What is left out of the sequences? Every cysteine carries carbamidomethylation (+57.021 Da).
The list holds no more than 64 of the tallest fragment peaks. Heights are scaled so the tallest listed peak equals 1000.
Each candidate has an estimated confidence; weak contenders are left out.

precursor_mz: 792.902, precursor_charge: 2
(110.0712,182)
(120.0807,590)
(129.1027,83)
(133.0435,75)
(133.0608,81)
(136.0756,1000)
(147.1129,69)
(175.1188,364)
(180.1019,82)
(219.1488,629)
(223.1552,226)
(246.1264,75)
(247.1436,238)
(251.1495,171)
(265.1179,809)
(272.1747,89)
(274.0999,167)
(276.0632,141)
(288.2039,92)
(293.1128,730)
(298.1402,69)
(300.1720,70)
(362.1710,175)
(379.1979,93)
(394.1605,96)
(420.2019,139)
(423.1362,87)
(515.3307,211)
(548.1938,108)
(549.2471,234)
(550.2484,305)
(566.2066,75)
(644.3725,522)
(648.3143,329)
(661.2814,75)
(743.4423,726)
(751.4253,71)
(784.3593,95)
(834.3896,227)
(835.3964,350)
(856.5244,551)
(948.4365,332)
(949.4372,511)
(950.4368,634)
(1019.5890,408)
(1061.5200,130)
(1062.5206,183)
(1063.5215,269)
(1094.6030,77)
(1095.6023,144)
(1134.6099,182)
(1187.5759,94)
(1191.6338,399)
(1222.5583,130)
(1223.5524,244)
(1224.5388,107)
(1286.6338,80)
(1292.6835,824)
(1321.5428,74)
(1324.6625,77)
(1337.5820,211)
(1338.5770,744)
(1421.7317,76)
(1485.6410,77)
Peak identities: y1 (175.12), y2 (288.20), y4 (515.33), y5 (644.37), y6 (743.44), y7 (856.52), y8 (1019.59), y9 (1134.61), y10 (1191.63), y11 (1292.68), y12 (1421.73), b2 (293.11), b3 (394.16), b5 (566.21), b5-H2O (548.19), a2 (265.12), immonium Y (136.08)
Peptide call: YETGDYLVENLLR
Estimated confidence: 99%
PTMs: none
Chemical formula: C71H109N17O24
Source protein: UspA domain-containing protein (pRL90031, Q1M8K5)
Protein positions: 245-257
Probably mixed in: VFDCLNWVENMR, charge 2, m/z 791.86; its peaks: b2 (247.14), b3 (362.17), y3 (420.20), y4 (549.25), y5 (648.31), y6 (834.39), y7 (948.44), y8 (1061.52)

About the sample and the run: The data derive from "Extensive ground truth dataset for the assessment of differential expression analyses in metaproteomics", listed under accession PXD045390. Digest: trypsin. Acquired on Orbitrap Exploris 480 with HCD.